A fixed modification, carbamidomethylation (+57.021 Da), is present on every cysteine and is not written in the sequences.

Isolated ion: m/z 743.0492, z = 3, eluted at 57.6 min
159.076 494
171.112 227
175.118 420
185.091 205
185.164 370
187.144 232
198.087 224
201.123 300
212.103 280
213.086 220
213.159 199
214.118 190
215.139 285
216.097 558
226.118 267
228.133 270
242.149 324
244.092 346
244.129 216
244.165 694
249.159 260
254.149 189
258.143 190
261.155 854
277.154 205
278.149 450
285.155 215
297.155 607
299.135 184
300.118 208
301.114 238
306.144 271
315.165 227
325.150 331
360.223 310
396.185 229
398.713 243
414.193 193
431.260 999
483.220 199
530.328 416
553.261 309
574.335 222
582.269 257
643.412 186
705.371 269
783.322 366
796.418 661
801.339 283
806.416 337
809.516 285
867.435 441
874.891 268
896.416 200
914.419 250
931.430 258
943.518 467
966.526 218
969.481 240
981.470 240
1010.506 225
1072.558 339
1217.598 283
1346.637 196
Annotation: 261.155: y2 +NK; 360.223: y3 +V; 431.260: y4 +A; 530.328: y5 +V; 643.412: y6 +L; 943.518: y9 +GDQ; 1072.558: y10 +E; 244.092: b3 +EGG; 414.193: b5 +VA; 801.339: b9; 914.419: b10 +L; 244.129: y2-17; 325.150: b4-18; 396.185: b5-18; 483.220: b6-18; 783.322: b9-18; 896.416: b10-18; 159.076: a2; 216.097: a3; 214.118: int GGV; 228.133: int GVA; 258.143: int VAS; 285.155: int NGL; 301.114: int ENG; 315.165: int GVAS
Candidates:
* EGGVASENGLLQEGDQLVAVNK | very likely, 90%
PTMs: none
Elemental formula: C93H155N27O36
Calculated mass: 2226.1128 Da
Error: +5.8 ppm
Share of listed intensity explained: 43%
Cleavages seen: 11 of 21
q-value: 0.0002
Organism: Phaeodactylum tricornutum
Measured neutral mass: 2226.126 Da

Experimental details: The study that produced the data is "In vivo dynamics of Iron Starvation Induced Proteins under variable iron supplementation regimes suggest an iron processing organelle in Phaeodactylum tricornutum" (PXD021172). The sample was obtained from Phaeodactylum tricornutum. The sample: material: cells. Cleavage enzyme: trypsin. The instrument in this experiment was Q Exactive Plus.